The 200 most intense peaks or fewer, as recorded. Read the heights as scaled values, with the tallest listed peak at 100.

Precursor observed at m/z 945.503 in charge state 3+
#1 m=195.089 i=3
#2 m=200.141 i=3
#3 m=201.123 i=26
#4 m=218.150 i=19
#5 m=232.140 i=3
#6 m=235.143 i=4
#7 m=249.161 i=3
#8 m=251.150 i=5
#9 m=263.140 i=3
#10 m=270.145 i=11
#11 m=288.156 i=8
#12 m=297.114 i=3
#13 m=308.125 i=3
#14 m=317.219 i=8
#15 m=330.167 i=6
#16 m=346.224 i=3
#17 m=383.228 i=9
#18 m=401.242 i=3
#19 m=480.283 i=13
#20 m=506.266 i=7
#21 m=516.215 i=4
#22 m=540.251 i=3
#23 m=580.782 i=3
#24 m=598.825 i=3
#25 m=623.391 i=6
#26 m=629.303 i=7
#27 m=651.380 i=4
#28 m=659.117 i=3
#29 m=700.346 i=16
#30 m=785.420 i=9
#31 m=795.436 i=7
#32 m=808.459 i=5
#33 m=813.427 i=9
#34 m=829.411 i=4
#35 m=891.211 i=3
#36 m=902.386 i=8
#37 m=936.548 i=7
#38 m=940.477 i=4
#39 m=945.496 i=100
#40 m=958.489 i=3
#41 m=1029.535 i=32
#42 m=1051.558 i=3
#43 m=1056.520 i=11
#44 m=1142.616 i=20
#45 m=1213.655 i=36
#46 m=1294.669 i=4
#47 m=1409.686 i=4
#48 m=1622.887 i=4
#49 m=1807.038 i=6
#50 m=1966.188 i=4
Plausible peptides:
1. TVSLLHGSYALALVDNEDKNTIYVAK [99%]
Share of listed intensity explained: 75% | Backbone bonds with an ion: 16 of 25 | Protein: Glutamine--fructose-6-phosphate aminotransferase [isomerizing] (glmS, A0A0B6ABH9) | Position in protein: 148-173 | Neutral mass: 2833.487 Da | Order not shown by the fragments: T1-V2, L5-H6, G7-S8, L13-V14, N16-D18, N20-I22, A25-K26
Annotation: 218.150 y2+, 317.219 y3+, 480.283 y4+, 808.459 y7+, 936.548 y8+, 1294.669 y11+, 1409.686 y12+, 201.123 b2+, 288.156 b3+, 401.242 b4+, 651.380 b6+, 795.436 b8+, 958.489 b9+, 1029.535 b10+, 1142.616 b11+, 1213.655 b12+, 200.141 y2-H2O+, 270.145 b3-H2O+, 383.228 b4-H2O+, 940.477 b9-H2O+, 506.266 b10-H2O++, 623.391 a6+, 945.496 prec+++, 195.089 int. HG, 235.143 int. YV-CO, 251.150 int. LH, 263.140 int. YV, 308.125 int. GSY

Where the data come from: Sample: Priestia megaterium NBRC 15308 = ATCC 14581. Recorded for this sample: strain: NBRC 15308 (ATCC 14581). Peptides were produced with trypsin as the protease. Instrument of acquisition: Q Exactive.